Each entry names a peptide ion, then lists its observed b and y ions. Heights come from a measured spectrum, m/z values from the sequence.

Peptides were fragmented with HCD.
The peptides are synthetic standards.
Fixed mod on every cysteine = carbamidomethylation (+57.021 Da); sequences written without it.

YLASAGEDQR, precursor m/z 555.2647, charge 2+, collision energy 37
175.119;10.0 = y1
277.155;39.0 = b2
303.178;86.0 = y2
348.192;4.0 = b3
418.204;8.0 = y3
547.247;3.0 = y4
604.269;26.0 = y5
675.306;22.0 = y6
762.338;43.0 = y7
833.375;100.0 = y8
946.459;10.0 = y9

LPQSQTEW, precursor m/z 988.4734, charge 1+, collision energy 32
205.097;17.4 = y1
211.144;39.1 = b2
339.203;42.4 = b3
426.235;52.2 = b4
554.293;71.7 = b5
784.384;30.4 = b7
875.389;100.0 = y7

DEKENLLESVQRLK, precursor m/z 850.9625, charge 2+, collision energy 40
147.113;18.0 = y1
245.077;20.0 = b2
260.197;10.0 = y2
373.172;12.0 = b3
416.298;17.0 = y3
502.214;49.0 = b4
544.357;25.0 = y4
616.257;11.0 = b5
643.425;16.0 = y5
728.928;7.0 = y12++
729.341;7.0 = b6
730.457;85.0 = y6
859.500;92.0 = y7
972.584;100.0 = y8
1085.668;38.0 = y9
1199.711;60.0 = y10
1328.753;36.0 = y11

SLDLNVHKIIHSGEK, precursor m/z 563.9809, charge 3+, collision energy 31
147.113;4.0 = y1
201.123;21.0 = b2
316.150;9.0 = b3
333.177;3.0 = y3
420.209;7.0 = y4
456.269;2.0 = y8++
524.799;9.0 = y9++
557.268;8.0 = y5
574.333;6.0 = y10++
631.354;12.0 = y11++
670.352;6.0 = y6
679.383;2.0 = b12++
687.896;20.0 = y12++
745.410;100.0 = y13++
772.415;2.0 = b14++
779.405;2.0 = b7
783.436;6.0 = y7
801.952;5.0 = y14++
911.531;5.0 = y8
1048.590;6.0 = y9

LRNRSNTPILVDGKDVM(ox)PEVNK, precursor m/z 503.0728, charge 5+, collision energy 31
147.113;10.0 = y1
261.156;12.0 = y2
293.663;3.0 = y5++
360.224;8.0 = y3
371.209;4.0 = b6++
421.733;55.0 = b7++
470.260;5.0 = b8++
487.254;1.0 = y13+++
489.267;3.0 = y4
526.802;100.0 = b9++
538.276;2.0 = y9++
560.644;7.0 = b15+++
566.787;11.0 = y10++
583.344;67.0 = b10++
586.320;26.0 = y5
593.667;6.0 = b16+++
624.300;26.0 = y11++
627.369;1.0 = b5
632.878;3.0 = b11++
673.835;13.0 = y12++
690.391;3.0 = b12++
730.377;4.0 = y13++
733.355;3.0 = y6
832.423;2.0 = y7
947.450;4.0 = y8

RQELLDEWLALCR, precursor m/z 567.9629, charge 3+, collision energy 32
175.119;7.0 = y1
260.139;1.0 = y4++
316.681;2.0 = y5++
335.150;10.0 = y2
414.210;7.0 = b3
448.234;30.0 = y3
519.271;100.0 = y4
527.294;15.0 = b4
535.767;5.0 = b8++
592.309;1.0 = b9++
632.355;52.0 = y5
640.378;14.0 = b5
755.405;29.0 = b6
818.434;13.0 = y6
884.447;61.0 = b7
947.477;3.0 = y7
1062.504;3.0 = y8
1070.526;26.0 = b8

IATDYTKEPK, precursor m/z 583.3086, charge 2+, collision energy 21
147.113;3.0 = y1
185.128;39.0 = b2
244.166;74.0 = y2
286.176;8.0 = b3
373.208;9.0 = y3
401.203;8.0 = b4
440.724;2.0 = y7++
491.248;100.0 = y8++
501.303;5.0 = y4
526.767;53.0 = y9++
564.266;3.0 = b5
602.351;13.0 = y5
665.314;3.0 = b6
765.414;16.0 = y6
793.409;7.0 = b7
880.441;15.0 = y7
922.452;53.0 = b8
981.489;49.0 = y8
1019.504;1.0 = b9
1052.526;10.0 = y9

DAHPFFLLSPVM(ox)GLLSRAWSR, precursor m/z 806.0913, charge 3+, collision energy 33
175.119;7.2 = y1
324.130;100.0 = b3
421.183;2.4 = b4
519.267;2.4 = y4
568.251;3.6 = b5
694.877;3.6 = y12++
715.320;4.8 = b6
738.393;22.9 = y13++
794.935;13.3 = y14++
828.404;3.6 = b7
851.477;10.8 = y15++
925.011;12.0 = y16++
941.488;2.4 = b8
998.545;10.8 = y17++
1045.590;1.2 = y9
1047.072;74.7 = y18++